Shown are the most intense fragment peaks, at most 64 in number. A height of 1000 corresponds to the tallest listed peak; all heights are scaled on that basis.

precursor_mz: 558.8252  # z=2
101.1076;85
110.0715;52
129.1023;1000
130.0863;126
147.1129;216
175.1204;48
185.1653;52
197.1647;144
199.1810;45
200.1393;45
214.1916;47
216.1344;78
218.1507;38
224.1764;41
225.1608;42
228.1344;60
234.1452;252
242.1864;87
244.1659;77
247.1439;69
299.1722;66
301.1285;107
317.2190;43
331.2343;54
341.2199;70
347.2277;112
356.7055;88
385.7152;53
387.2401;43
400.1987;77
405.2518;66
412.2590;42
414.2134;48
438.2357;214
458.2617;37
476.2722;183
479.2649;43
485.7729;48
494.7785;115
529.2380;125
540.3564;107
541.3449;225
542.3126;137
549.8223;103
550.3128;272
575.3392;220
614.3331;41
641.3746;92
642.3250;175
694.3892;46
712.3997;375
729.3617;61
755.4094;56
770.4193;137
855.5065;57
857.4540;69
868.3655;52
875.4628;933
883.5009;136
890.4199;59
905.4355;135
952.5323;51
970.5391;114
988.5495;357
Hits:
#1 KIYHVELSK, 0.99
Monoisotopic mass: 1115.6339 Da
Precursor mass error: +1.7 ppm
Cleavages seen: 8 of 8
Protein match: RNA-binding S4 domain protein (Celly_0830, F0RCX5)
Location: 172-180
Neutral mass: 1115.636 Da
Order not shown by the fragments: none
Ion assignments: a1 (101.1076) | Imm-H (110.0715) | y1-H2O (129.1023) | y1-NH3 (130.0863) | y1 (147.1129) | a2 (214.1916) | y2-H2O (216.1344) | b2-H2O (224.1764) | b2-NH3 (225.1608) | y2 (234.1452) | b2 (242.1864) | int(YH) (301.1285) | y3 (347.2277) | y6++ (356.7055) | b6++ (385.7152) | b3-H2O (387.2401) | int(YHV) (400.1987) | b3 (405.2518) | int(IYH) (414.2134) | y7++ (438.2357) | y4-H2O (458.2617) | y4 (476.2722) | int(HVEL) (479.2649) | b8++ (485.7729) | y8++ (494.7785) | int(YHVE) (529.2380) | b4 (542.3126) | p-H2O++ (549.8223) | p-NH3++ (550.3128) | y5 (575.3392) | b5 (641.3746) | y6-H2O (694.3892) | y6 (712.3997) | b6 (770.4193) | a7 (855.5065) | y7-H2O (857.4540) | y7 (875.4628) | b7 (883.5009) | b8-H2O (952.5323) | b8 (970.5391) | y8 (988.5495)

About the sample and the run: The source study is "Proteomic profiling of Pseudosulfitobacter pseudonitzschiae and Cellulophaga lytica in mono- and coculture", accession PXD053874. The study's record names Cellulophaga lytica and Pseudosulfitobacter pseudonitzschiae. Sample details: material: cells from agar colonies; medium: RMAR agar (1.2% agar). Proteolysis: trypsin. The instrument in this experiment was Orbitrap Exploris 480; ions were fragmented by HCD.